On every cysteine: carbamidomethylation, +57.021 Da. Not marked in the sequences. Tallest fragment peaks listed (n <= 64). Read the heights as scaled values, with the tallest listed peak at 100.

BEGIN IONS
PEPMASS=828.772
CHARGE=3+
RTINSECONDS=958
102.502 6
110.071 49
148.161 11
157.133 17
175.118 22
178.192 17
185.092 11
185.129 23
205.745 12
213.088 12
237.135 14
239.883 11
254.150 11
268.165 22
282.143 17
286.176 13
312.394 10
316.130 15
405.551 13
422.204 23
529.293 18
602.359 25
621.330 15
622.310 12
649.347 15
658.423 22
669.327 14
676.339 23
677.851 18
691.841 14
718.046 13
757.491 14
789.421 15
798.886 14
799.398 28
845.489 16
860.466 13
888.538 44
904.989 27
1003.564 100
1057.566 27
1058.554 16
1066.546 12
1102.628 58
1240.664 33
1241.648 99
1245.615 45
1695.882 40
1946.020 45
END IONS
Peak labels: 175.118 y1 +R, 658.423 y6, 757.491 y7 +V, 888.538 y8 +M, 1003.564 y9 +D, 1102.628 y10 +V, 1695.882 y16, 904.989 y17^2 +L, 1946.020 y18 +H, 282.143 b3 +[-17.0265]-QGI, 676.339 b7, 789.421 b8 +L, 860.466 b9 +A, 1245.615 b13, 691.841 b14^2 +H, 798.886 b16^2 +VD, 1057.566 y20-H2O^2, 422.204 b5-H2O, 254.150 a3, 157.133 internal-IA-CO, 185.129 internal-IA, 237.135 internal-VH, 110.071 imm. H
Interpretation: [-17.0265]-QGIASVHLAAQEGHVDMVSLLLGR
Certainty: 0.99
Modifications: cyclisation to pyroglutamate on the N-terminus; Formula: C108H178N32O33S; Share of listed intensity explained: 58%; Cleavages seen: 12 of 23; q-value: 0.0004

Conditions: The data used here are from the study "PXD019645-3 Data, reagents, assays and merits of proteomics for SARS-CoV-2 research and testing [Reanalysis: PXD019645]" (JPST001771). Sample details: material: cells. enzyme=trypsin. MS used: Orbitrap Fusion Lumos.